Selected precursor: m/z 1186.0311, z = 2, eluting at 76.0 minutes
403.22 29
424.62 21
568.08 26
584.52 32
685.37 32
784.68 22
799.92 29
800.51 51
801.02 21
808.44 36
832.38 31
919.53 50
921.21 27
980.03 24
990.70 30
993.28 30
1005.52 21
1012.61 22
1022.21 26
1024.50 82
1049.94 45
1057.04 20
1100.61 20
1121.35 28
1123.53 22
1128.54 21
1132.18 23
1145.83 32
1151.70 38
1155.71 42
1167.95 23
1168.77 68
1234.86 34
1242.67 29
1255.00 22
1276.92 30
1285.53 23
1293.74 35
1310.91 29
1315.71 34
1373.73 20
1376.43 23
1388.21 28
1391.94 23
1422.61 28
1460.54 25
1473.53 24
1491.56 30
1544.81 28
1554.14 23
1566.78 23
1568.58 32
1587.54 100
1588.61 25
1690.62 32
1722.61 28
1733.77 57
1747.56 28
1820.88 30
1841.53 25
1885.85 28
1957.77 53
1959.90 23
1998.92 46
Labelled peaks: 1024.50 = y10, 1285.53 = y12 +TC[Carbamidomethyl], 1473.53 = y14 +ST, 1587.54 = y15 +N, 584.52 = b6, 685.37 = b7 +T, 784.68 = b8 +V, 1491.56 = b15, 1820.88 = b18 +SEL, 1885.85 = y18-NH3, 1588.61 = y15 iso1
Peptide: ANAVLDTVNSTTC[Carbamidomethyl]GSSELDSSSR (fairly high)
Molecular formula: C92H155N29O42S
Precursor mass error: -5.4 ppm
Backbone bonds with an ion: 8 of 22
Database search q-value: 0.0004
Protein: Phosphatidylinositol 3-kinase (AB1Y20_019225, A0AB34JR45)
Measured neutral mass: 2370.048 Da
Stretches of unproven order: A1-D6, S10-T11, T12-C13, G14-S15, S16-L18, D19-R23

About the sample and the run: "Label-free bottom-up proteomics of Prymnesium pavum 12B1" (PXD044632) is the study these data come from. Taxon: Prymnesium parvum. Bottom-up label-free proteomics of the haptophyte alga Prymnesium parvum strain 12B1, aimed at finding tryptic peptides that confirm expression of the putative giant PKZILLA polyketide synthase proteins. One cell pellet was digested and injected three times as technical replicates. Experimental condition: strain: 12B1; material: lyophilized cell pellet; extract: tryptic peptides (urea/SDS lysate). Cleavage enzyme: trypsin. Precursors were fragmented using CID; instrument: Orbitrap Fusion. Fragment masses are of low resolution, good to about 0.5 m/z.